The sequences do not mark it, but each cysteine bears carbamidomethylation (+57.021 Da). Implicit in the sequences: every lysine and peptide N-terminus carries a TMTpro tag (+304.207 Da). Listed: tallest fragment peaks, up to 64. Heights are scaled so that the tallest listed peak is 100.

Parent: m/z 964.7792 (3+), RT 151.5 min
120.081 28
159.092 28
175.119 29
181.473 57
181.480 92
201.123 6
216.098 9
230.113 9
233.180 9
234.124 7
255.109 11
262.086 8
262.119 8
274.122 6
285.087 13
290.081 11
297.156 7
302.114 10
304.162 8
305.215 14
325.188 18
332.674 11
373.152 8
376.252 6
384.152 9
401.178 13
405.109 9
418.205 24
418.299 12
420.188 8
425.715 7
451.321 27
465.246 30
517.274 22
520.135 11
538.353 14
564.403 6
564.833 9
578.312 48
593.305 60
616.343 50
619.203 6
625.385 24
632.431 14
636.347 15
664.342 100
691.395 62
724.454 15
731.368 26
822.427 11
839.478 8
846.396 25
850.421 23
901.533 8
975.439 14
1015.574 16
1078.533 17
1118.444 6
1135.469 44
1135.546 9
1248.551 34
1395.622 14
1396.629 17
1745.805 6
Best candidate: CQAWDLGTNFFLCEDDVVNER (0.99)
Modified residues: only the fixed ones; Elemental formula: C119[13C]7H187N31[15N]2O41S2; Precursor error: -0.7 ppm; Intensity explained: 59%; Bonds covered: 17 of 20; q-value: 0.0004; Protein match: Ubiquitin-like modifier-activating enzyme 6 (Uba6, Q8C7R4); Residues: 96-116; Organism: Mus musculus; Observed mass: 2891.316 Da; Residues the ladder does not order: D5-L6, T8-F10
Assigned peaks:
- 664.342: b3
- 593.305: b2
- 616.343: y5
- 1135.469: y9
- 1248.551: y10
- 465.246: b1
- 175.119: y1
- 159.092: imm. W
- 120.081: imm. F
- 731.368: y6
- 846.396: y7
- 418.205: y3
- 850.421: b4
- 517.274: y4
- 1396.629: y11 isotope
- 1078.533: b6
- 636.347: a3
- 975.439: y8
- 305.215: tag ion
- 1395.622: y11
- 401.178: y3-NH3
- 520.135: int. CEDD
- 822.427: a4
- 290.081: int. CE
- 302.114: int. WD
- 405.109: int. CED
- 216.098: int. TN
- 1135.546: b7
- 304.162: y2
- 262.086: int. CE-CO
- 262.119: int. NF
- 420.188: int. GTNF
- 373.152: int. AWD
- 234.124: int. NF-CO
- 1118.444: y9-NH3
- 274.122: int. LC

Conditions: The study's record names Homo sapiens and Mus musculus. Sample details: run type: fraction series; material: hippocampus; tmt channels: wild type and Crbn knockout mice (4 each); fraction: 7. Protein cleavage by trypsin. For these measurements the instrument was Orbitrap Eclipse and fragmentation was done by HCD.